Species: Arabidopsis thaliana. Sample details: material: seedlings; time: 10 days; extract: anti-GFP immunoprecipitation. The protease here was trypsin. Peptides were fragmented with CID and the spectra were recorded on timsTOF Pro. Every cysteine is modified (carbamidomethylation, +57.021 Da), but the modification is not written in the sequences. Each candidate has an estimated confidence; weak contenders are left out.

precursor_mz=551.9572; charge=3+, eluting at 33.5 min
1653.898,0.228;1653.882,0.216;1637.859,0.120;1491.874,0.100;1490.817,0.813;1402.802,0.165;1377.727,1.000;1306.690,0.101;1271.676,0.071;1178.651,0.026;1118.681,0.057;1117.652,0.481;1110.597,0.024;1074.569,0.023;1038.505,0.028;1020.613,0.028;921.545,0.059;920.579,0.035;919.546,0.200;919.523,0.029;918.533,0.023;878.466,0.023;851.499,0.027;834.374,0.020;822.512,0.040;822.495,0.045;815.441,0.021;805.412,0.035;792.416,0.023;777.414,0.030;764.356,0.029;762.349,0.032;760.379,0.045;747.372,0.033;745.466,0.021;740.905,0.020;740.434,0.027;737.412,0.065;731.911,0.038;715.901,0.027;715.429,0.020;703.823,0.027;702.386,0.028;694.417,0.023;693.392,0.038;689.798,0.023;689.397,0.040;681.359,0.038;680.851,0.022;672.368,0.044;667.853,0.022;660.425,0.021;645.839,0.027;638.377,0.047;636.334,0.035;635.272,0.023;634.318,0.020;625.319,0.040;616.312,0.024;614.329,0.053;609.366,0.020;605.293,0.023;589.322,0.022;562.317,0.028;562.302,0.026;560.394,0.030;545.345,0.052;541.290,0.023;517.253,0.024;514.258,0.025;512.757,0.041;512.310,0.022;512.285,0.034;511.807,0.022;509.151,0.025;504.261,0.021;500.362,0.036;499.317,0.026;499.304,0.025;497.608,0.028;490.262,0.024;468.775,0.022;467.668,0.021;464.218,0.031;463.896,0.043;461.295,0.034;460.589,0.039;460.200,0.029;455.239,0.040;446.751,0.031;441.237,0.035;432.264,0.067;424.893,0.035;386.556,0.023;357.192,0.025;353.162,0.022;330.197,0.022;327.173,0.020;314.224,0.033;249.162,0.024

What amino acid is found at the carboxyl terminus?
Arginine, written R.

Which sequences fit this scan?
YLAEREFEALKER
Probability: 0.99

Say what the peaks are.
y3 at 432.26, y4 at 545.35, y7^2+ at 446.75, y9^2+ at 589.32, y10 at 1306.69, y11 at 1377.73, y12 at 1490.82, y12^3+ at 497.61, b7^2+ at 455.24, b8 at 1038.51, y11-17^2+ at 680.85, b5-17 at 616.31, a2 at 249.16, prec at 1653.88, internal-AER at 357.19